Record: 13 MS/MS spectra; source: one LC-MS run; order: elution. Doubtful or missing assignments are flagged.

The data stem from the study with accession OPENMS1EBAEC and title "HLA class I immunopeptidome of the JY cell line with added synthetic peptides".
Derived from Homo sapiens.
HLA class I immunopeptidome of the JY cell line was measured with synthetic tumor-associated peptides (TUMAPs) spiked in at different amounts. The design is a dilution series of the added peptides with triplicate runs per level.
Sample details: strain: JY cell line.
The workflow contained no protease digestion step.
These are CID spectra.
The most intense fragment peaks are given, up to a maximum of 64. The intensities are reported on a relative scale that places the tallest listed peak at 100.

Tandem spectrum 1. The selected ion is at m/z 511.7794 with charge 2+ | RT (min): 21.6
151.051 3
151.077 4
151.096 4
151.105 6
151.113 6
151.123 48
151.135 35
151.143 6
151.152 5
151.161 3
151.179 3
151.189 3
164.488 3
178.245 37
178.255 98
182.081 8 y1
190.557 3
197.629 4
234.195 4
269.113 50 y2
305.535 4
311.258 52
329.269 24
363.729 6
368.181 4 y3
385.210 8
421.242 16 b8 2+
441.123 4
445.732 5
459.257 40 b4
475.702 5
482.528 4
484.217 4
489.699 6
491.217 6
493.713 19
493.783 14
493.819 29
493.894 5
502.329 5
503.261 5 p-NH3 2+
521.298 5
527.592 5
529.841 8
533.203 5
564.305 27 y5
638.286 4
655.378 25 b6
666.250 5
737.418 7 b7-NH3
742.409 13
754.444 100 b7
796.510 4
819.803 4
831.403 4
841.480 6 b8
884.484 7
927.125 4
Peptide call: KKSDPVVSY
Estimated probability: 0.80
Alternative assignments: something unlisted [0.20]

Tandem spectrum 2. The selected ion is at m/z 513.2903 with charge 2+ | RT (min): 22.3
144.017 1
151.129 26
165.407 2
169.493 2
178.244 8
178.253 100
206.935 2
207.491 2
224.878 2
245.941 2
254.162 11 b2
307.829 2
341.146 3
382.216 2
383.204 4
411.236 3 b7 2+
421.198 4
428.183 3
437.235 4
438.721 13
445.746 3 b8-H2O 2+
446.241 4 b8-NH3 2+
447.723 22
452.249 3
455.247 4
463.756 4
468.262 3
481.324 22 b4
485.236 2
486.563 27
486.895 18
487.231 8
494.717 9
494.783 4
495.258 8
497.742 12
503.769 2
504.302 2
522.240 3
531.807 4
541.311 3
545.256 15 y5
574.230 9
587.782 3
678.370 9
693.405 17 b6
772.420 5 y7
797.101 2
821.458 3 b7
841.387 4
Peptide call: RPKVPDQSV
Estimated probability: 0.70
Alternative assignments: something unlisted [0.30]

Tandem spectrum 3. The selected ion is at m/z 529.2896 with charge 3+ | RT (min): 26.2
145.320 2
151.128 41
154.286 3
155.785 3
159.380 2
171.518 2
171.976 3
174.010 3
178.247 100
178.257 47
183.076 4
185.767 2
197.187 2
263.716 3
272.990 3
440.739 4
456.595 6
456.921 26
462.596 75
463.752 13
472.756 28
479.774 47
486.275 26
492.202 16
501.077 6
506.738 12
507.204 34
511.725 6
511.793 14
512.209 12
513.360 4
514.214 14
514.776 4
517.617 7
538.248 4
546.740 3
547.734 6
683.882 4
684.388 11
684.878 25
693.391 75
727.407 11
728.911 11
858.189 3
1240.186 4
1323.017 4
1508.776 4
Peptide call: no confident match

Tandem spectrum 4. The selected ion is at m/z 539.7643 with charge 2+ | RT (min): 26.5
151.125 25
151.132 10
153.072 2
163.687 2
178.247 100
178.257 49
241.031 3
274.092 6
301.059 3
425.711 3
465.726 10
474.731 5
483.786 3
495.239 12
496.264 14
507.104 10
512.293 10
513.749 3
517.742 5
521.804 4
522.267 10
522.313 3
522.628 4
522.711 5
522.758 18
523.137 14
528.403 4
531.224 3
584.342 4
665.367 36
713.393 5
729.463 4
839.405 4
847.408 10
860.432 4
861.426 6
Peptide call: unidentified

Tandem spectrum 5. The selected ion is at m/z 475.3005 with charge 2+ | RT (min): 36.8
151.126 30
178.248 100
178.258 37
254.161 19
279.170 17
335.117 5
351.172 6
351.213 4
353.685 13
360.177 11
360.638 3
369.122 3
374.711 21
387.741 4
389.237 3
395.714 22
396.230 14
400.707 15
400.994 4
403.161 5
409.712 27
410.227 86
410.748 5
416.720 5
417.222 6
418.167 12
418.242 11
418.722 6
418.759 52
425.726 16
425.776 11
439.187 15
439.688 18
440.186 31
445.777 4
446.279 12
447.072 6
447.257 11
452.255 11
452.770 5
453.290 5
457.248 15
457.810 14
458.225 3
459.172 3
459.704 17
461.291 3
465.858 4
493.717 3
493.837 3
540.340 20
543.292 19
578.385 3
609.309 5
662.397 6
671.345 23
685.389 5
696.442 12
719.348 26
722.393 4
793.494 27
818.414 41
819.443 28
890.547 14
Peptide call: unidentified

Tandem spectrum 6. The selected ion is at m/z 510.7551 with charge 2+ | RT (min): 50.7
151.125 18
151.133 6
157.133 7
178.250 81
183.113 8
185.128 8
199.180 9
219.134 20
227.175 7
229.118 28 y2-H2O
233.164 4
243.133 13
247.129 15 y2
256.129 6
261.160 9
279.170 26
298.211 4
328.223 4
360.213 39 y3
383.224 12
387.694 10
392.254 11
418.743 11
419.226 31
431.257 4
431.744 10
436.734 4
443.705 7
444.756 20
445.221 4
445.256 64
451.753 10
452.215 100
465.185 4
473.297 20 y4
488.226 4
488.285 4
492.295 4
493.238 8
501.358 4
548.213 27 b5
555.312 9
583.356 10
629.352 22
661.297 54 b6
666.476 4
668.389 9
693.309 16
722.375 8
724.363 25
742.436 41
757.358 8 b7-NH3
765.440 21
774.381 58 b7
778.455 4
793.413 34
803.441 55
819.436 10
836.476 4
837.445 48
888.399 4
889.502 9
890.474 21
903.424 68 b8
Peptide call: AM[Oxidation]NSQILEV
Estimated probability: 0.90
Alternative assignments: none found
Calculated monoisotopic mass: 1019.4957 Da
Further peaks fit a co-eluting peptide: ALLERGYSL/2 at m/z 511.29, with b2 185.128, y2 219.134, b3 298.211, b5 583.356, y6 724.363, b7 803.441, y7 837.445, b8 890.474

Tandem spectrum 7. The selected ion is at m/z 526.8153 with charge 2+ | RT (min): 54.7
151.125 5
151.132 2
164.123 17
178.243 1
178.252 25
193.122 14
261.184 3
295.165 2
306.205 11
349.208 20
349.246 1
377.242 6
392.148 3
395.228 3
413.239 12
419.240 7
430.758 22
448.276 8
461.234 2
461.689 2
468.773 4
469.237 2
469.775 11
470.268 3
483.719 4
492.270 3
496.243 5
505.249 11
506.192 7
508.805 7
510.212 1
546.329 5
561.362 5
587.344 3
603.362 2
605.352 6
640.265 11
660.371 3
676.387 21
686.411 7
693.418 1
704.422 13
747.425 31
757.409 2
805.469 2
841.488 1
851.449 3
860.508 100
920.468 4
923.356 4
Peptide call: not identified

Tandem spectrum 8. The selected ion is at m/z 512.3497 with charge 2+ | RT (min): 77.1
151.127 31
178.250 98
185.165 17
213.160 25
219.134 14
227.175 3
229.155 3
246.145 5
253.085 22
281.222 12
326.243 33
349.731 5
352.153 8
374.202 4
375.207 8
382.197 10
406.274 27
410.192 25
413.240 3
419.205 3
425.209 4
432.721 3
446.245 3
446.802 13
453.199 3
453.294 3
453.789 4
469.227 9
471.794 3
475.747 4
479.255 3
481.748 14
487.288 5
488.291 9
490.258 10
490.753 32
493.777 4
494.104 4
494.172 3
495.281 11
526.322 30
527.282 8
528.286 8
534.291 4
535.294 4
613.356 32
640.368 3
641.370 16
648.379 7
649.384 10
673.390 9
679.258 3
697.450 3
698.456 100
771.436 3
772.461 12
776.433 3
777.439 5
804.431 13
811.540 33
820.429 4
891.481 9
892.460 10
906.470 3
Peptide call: no reliable match

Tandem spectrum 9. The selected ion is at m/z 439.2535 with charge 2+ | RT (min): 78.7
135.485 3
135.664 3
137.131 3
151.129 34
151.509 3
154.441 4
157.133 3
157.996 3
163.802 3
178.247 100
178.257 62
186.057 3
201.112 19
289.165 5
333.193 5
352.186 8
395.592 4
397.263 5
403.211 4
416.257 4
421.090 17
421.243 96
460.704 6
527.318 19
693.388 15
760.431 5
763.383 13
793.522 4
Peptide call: no peptide assigned

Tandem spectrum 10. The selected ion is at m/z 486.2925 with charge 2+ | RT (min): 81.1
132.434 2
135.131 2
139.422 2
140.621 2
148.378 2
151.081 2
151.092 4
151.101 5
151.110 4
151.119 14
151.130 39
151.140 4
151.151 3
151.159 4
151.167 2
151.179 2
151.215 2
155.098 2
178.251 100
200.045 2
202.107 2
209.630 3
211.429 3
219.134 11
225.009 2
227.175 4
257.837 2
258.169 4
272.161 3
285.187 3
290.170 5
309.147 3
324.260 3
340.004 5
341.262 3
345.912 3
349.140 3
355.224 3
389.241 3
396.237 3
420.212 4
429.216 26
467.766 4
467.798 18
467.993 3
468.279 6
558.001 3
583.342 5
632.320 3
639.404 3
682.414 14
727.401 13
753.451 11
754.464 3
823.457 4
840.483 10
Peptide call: none found
Several fragments fit a peptide of similar m/z: LLIENVASL/2 at m/z 486.29, with y2 219.134, b2 227.175, y3 290.170, y4 389.241, b5 583.342, b6 682.414, b7 753.451, b8 840.483

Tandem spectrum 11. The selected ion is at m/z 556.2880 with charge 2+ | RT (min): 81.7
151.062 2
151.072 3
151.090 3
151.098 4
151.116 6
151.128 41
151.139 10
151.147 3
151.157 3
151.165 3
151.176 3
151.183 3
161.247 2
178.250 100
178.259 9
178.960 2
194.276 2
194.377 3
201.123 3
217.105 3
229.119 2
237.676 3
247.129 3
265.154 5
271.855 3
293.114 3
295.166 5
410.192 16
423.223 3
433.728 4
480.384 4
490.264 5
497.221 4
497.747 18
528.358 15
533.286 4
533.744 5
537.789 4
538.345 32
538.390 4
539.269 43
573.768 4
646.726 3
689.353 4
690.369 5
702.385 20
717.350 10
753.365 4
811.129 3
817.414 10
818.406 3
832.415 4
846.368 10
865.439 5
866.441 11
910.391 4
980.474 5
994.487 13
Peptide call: no peptide assigned

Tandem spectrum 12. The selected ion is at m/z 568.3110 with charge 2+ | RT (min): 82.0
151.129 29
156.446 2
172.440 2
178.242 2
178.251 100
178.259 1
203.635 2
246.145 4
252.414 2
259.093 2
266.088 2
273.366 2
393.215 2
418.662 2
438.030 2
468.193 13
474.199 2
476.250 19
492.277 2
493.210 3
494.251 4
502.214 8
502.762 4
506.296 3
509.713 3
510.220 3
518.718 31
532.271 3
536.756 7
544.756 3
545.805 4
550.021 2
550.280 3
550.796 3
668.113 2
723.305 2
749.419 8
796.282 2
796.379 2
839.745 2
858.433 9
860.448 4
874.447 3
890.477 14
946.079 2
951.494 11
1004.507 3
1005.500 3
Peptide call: no reliable match

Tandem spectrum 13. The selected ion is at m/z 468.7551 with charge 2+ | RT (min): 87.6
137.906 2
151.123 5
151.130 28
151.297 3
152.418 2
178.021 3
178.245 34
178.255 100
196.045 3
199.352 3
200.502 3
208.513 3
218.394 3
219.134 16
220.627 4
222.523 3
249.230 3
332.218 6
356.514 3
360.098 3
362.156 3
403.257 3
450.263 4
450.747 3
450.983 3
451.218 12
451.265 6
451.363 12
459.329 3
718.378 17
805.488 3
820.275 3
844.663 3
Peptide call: no reliable match